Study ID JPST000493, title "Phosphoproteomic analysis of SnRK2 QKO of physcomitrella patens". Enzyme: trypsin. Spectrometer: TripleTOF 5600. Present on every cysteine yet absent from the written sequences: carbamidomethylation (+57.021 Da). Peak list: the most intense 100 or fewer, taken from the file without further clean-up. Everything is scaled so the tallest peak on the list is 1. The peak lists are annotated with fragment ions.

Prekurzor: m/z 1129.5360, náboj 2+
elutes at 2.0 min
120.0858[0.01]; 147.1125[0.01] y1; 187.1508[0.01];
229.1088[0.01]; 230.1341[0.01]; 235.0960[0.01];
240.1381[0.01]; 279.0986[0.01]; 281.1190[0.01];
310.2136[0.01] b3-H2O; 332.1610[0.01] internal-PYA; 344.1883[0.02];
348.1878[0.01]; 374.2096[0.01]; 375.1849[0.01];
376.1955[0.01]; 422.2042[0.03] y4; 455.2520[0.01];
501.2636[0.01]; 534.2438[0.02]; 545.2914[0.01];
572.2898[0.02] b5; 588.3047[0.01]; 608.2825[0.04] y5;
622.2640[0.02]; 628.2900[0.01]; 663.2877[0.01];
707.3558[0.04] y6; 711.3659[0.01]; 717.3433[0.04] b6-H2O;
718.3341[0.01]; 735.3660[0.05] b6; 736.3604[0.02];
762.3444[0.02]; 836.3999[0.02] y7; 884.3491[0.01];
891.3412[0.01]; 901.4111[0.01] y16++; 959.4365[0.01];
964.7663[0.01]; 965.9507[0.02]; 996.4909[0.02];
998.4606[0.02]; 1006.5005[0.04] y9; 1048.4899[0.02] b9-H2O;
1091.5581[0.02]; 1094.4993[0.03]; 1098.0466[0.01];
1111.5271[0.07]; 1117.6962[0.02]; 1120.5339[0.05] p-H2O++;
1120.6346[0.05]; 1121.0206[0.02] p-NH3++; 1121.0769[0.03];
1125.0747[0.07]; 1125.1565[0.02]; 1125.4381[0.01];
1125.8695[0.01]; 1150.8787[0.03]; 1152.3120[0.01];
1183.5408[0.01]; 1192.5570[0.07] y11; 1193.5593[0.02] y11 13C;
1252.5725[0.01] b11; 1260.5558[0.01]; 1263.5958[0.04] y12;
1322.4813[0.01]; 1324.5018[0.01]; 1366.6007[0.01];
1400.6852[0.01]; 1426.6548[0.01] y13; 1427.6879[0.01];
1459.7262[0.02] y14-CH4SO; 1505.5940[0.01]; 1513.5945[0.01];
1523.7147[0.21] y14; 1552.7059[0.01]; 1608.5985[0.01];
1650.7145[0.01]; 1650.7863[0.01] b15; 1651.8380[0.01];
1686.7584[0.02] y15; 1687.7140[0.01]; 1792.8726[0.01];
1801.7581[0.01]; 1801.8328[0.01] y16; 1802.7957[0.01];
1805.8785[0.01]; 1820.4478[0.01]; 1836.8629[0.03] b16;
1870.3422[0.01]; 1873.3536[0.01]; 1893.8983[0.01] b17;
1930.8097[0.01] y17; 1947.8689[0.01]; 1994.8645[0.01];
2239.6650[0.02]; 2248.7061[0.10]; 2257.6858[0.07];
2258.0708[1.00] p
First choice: LTIEDYPYAADGLEVWGAM(ox)K (confidence 0.99)
Molecular formula: C103H152N22O33S | Error: -1.7 ppm | Bonds covered: 14 of 19 | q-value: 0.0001 | Measured neutral mass: 2257.057 Da